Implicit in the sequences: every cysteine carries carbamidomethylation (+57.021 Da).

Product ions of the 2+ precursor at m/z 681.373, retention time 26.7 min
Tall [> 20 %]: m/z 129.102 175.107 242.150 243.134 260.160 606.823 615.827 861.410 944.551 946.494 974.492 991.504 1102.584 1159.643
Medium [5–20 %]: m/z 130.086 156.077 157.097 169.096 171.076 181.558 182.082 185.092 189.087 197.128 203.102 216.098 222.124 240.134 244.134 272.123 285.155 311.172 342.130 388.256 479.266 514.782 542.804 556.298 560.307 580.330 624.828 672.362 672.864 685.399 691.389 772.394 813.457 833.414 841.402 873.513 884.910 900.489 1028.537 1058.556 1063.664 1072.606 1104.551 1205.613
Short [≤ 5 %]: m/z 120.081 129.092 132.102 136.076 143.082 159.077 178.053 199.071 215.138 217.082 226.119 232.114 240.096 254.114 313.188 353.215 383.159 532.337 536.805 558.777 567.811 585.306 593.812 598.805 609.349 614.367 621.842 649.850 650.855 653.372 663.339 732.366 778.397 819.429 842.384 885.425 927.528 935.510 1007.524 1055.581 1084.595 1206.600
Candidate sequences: {"TTSQASREIKQL": "near certain, 99%"}
Formula: C56H100N18O21; Monoisotopic mass: 1360.7310 Da; Share of listed intensity explained: 57%; Bonds covered: 9 of 11; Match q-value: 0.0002; Observed mass: 1360.731 Da
Interpreted peaks: 132.102 is y1 | 159.077 is internal AS | 171.076 is internal TS-H2O | 175.107 is a2 | 185.092 is b2-H2O | 189.087 is internal TS | 203.102 is b2 | 216.098 is internal SQ | 242.150 is y2-H2O | 243.134 is y2-NH3 | 260.160 is y2 | 272.123 is b3-H2O | 388.256 is y3 | 536.805 is y9²⁺ | 580.330 is y10²⁺ | 606.823 is b11-H2O²⁺ | 615.827 is b11²⁺ | 621.842 is y11-H2O²⁺ | 672.362 is parent-H2O²⁺ | 672.864 is parent-NH3²⁺ | 732.366 is b7 | 833.414 is a8 | 861.410 is b8 | 873.513 is y7 | 927.528 is y8-NH3 | 944.551 is y8 | 946.494 is a9 | 974.492 is b9 | 1055.581 is y9-NH3 | 1072.606 is y9 | 1102.584 is b10 | 1159.643 is y10

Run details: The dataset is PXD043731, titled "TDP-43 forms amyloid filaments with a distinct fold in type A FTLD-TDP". The sample was prepared from Homo sapiens. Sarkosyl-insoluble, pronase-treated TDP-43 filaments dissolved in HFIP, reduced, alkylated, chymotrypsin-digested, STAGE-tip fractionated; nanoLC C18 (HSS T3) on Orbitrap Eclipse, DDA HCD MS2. Enzyme: chymotrypsin. The fragmentation method was HCD, and the measurements were made on Orbitrap Eclipse.